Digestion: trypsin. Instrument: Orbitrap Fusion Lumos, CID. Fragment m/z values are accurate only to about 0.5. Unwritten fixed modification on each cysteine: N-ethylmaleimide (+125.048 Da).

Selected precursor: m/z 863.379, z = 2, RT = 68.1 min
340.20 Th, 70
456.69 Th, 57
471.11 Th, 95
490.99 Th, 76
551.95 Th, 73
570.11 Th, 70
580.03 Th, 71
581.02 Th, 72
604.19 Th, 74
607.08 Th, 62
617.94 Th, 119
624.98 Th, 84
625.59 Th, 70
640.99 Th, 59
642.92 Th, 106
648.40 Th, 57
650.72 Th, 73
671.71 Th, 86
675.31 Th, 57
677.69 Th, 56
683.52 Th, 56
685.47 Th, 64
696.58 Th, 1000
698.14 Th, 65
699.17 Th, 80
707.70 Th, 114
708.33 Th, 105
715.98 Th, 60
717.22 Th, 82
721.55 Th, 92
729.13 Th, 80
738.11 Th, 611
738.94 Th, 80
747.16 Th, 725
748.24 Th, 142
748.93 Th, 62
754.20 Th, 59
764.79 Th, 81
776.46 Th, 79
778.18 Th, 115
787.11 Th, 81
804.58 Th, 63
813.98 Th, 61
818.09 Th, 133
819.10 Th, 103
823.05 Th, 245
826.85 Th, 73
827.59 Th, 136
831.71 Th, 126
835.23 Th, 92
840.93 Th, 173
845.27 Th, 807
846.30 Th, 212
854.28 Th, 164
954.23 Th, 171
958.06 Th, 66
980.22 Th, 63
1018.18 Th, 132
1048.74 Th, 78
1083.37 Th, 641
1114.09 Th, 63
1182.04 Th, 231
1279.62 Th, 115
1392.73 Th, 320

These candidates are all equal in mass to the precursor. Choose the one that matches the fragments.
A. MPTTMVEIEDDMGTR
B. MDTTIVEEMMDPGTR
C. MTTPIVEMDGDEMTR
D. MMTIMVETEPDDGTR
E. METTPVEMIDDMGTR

Choose C, MTTPIVEMDGDEMTR. Matched b and y fragment ions: 4 for A, 0 for B, 11 for C, 2 for D and 0 for E.

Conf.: 99%
What each peak is:
b6-H2O 624.98
b6 642.92
y11 2+ 648.40
y12 2+ 696.58
y6 708.33
y13-H2O 2+ 738.11
y13 2+ 747.16
b7-H2O 754.20
y7 823.05
prec-H2O 2+ 854.28
y8 954.23
b9 1018.18
y9 1083.37
y12 1392.73